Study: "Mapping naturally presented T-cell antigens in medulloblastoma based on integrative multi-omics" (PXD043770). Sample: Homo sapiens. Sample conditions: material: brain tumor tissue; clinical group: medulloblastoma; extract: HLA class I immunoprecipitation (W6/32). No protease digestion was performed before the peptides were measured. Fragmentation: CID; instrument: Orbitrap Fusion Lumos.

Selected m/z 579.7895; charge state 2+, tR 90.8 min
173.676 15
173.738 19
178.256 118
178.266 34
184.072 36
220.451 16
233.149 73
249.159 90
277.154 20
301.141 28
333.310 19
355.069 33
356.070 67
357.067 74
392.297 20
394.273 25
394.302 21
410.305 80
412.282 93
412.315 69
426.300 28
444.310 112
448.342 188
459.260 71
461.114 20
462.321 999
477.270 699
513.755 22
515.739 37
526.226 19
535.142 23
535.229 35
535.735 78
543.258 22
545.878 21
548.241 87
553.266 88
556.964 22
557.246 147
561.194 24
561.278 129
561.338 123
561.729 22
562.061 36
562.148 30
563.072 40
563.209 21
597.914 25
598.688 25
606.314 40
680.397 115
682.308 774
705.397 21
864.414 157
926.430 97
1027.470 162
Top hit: YIFEEPFTI
Confidence: near certain, 99%
Elemental formula: C58H79N9O16
Calculated monoisotopic mass: 1157.5645 Da
Intensity explained: 41%
Backbone bonds with an ion: 5 of 8
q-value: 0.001
Source protein: ATP-dependent 6-phosphofructokinase, muscle type (PFKM, P08237)
Location: 594-602
Species: Homo sapiens
Fragment matches:
ion	m/z
y2	233.149
y4	477.270
y5	606.314
b2	277.154
b4	553.266
b5	682.308
b7	926.430
b8	1027.470
y4-H2O	459.260
y7-H2O	864.414
a2	249.159